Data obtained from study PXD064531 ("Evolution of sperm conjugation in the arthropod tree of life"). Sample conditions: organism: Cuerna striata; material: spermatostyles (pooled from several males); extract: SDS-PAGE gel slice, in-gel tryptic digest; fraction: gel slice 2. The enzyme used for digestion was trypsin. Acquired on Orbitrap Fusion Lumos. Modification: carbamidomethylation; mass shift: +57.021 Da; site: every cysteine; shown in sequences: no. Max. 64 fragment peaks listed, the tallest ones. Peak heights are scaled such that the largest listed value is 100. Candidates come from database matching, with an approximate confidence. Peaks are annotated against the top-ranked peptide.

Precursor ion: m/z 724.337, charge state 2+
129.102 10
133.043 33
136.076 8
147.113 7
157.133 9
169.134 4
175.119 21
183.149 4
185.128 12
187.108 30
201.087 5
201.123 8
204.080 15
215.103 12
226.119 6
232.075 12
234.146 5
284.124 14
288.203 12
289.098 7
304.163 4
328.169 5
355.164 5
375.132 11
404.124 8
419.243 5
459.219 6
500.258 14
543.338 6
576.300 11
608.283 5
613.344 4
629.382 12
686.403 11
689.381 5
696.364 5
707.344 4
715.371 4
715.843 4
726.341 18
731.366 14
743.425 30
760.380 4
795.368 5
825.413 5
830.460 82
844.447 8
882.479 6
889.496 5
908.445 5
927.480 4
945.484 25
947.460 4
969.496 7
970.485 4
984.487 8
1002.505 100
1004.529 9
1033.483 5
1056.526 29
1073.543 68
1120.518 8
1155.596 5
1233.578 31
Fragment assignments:
y10	1002.505
y8	830.460
y11	1073.543
imm. C(cam)	133.043
y12	1233.578
y7	743.425
a2	187.108
y9	945.484
int CA-CO	204.080
int CA	232.075
y2	288.203
b2	215.103
y5	629.382
b3	375.132
y6	686.403
int CAGD	404.124
y10-H2O	984.487
int CAG	289.098
y3	419.243
y12-H2O 2+	608.283
y9-H2O	927.480
Best match: DVCAGDSGGPLMVR(+14.02), probability 35%
Neutral mass: 1446.659 Da